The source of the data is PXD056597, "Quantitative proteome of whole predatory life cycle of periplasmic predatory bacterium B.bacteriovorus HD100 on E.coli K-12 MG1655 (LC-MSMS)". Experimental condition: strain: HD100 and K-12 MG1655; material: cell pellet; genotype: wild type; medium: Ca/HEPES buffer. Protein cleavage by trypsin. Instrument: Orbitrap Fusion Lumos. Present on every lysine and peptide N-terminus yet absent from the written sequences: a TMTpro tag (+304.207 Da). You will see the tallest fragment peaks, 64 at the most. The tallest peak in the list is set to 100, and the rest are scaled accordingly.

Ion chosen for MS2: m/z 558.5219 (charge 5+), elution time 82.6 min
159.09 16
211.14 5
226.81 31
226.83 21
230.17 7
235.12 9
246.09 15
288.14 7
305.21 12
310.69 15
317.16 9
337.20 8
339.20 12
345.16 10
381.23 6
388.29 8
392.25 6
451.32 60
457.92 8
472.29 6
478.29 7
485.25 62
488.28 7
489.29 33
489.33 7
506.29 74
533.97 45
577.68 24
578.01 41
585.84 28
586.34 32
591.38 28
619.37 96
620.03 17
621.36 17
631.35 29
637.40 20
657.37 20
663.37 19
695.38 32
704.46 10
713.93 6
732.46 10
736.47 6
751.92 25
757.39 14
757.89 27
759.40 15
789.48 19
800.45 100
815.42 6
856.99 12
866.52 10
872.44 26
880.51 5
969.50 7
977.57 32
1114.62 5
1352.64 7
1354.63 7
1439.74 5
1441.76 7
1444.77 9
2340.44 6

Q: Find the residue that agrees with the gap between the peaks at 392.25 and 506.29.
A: The gap comes to 114.04. The residue that fits is asparagine (N), residue mass 114.04.

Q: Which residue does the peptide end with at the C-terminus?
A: Lysine [K].

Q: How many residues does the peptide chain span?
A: The peptide has 20 residues.

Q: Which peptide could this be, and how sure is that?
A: SNLIGMGVLPLQFHPGTDRK (secure, 99%)

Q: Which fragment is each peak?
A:
  451.32 y1
  880.51 y5
  977.57 y6
  489.29 y6²⁺
  1114.62 y7
  631.35 y8²⁺
  695.38 y9²⁺
  751.92 y10²⁺
  800.45 y11²⁺
  533.97 y11³⁺
  856.99 y12²⁺
  392.25 b1
  506.29 b2
  619.37 b3
  732.46 b4
  789.48 b5
  488.28 b2-H2O
  478.29 a2
  591.38 a3
  704.46 a4
  211.14 internal LP
  235.12 internal HP
  246.09 internal GMG
  288.14 internal MGV
  339.20 internal PLQ
  345.16 internal GMGV
  305.21 intact tag